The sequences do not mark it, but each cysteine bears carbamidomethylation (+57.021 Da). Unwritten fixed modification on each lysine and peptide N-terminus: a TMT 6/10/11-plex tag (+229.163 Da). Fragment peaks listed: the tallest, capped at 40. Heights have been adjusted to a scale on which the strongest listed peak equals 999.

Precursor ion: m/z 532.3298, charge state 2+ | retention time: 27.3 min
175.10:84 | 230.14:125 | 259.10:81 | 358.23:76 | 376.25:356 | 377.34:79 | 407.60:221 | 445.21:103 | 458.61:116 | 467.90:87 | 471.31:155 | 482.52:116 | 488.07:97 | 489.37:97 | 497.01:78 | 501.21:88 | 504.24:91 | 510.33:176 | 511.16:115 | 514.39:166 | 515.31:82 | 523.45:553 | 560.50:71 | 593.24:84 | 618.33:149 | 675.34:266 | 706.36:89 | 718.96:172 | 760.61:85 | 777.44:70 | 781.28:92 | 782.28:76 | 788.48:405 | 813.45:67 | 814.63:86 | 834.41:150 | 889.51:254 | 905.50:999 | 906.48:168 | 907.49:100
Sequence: GAIFGLTR
Certainty: 0.99
PTMs: only the fixed ones | Precursor error: +5.8 ppm | Explained intensity: 35% | Cleavages seen: 7 of 7 | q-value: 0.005 | Protein's organism: Escherichia coli | Stretches of unproven order: none
Fragment annotation: 175.10 (y1); 259.10 (a1 or y2-NH3); 358.23 (b2); 471.31 (b3); 523.45 (prec-H2O(2+)); 593.24 (y5); 618.33 (b4); 675.34 (b5); 706.36 (y6); 777.44 (y7); 788.48 (b6); 889.51 (b7)

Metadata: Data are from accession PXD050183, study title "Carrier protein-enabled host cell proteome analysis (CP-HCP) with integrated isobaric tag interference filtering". The sample analysed here came from Escherichia coli. Recorded for this sample: strain: DH5-alpha; material: cell lysate digest; medium: LB broth. Enzyme used for proteolysis: trypsin. MS/MS on Orbitrap Fusion, fragmentation by CID. MS2 resolution: low (0.5 m/z tolerance).